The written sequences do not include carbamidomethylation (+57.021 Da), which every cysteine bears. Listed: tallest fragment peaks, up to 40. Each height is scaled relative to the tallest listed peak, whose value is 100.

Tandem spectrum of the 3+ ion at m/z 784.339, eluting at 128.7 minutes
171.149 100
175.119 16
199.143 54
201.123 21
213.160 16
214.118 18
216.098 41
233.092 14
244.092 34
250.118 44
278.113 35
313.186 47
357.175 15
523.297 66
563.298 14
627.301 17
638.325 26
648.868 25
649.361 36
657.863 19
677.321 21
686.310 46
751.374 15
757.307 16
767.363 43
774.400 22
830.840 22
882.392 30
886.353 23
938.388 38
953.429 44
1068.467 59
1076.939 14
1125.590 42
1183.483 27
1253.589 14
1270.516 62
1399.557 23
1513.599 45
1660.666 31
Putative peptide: VVNYSQFNESDDADEDYGRK, probability 99%
PTMs: none; Theoretical neutral mass: 2349.9986 Da; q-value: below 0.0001; Protein: Nuclear casein kinase and cyclin-dependent kinase substrate 1 (nucks1a, Q66I37); Protein positions: 10-29; Species: Danio rerio; Measured neutral mass: 2349.995 Da
Fragment matches: 171.149 (a2) | 199.143 (b2) | 214.118 (VN internal) | 216.098 (SQ internal) | 244.092 (NE internal) | 250.118 (NY-CO internal) | 278.113 (NY internal) | 313.186 (b3) | 523.297 (y4) | 638.325 (y5) | 757.307 (y13++) | 767.363 (y6) | 830.840 (y14++) | 882.392 (y7) | 886.353 (y15-NH3++) | 938.388 (y16++) | 953.429 (y8) | 1076.939 (y18++) | 1183.483 (y10) | 1270.516 (y11) | 1399.557 (y12) | 1513.599 (y13) | 1660.666 (y14)

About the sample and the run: The sample comes from Danio rerio. Experimental condition: material: whole brain homogenate. Enzyme used for proteolysis: trypsin. Instrument of acquisition: Q Exactive.